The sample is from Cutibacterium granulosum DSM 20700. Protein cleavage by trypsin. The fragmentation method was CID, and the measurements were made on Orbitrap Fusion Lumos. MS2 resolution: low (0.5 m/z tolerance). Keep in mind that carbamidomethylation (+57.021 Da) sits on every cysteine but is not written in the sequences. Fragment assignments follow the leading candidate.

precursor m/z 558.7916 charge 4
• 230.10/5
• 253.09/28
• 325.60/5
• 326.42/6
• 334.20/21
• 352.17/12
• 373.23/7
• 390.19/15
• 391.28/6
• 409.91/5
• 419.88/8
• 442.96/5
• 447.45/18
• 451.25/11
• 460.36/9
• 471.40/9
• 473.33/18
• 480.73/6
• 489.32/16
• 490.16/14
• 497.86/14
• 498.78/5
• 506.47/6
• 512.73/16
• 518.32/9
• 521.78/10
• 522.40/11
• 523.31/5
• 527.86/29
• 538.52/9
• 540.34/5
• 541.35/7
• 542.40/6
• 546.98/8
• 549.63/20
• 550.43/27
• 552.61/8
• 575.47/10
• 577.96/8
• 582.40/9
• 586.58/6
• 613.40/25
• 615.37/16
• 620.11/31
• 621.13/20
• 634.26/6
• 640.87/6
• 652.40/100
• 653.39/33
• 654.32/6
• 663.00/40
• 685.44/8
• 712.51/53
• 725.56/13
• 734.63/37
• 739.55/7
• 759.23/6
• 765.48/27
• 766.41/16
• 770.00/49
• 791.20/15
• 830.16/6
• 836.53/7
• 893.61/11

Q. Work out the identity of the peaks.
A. y4 (390.19), y5 +V (489.32), y6 +Y (652.40), y7 +I (765.48), y8 +Q (893.61), y9++ +T (497.86), b7++ (442.96), b11++ (620.11), b13++ +TQ (734.63), b14++ +I (791.20), b14+++ (527.86), b16+++ +YV (615.37), y4-NH3 (373.23), b13-H2O++ (725.56), y8++ or b12+++ (447.45), b8++ or y5-H2O (471.40), y4 isotope (391.28), y6 isotope (653.39), y7 isotope (766.41)

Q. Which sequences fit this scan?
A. RHEQVAYGTPVTQIYVGEGK (very high, 99%)

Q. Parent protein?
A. Membrane protein (H641_07377, U1EVR4), residues 174 to 193 (other genes whose proteins hold it: 1).

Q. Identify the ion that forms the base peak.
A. The ion y6 gives the peak at m/z 652.40; it corresponds to the last 6 residues (YVGEGK), charge 1+.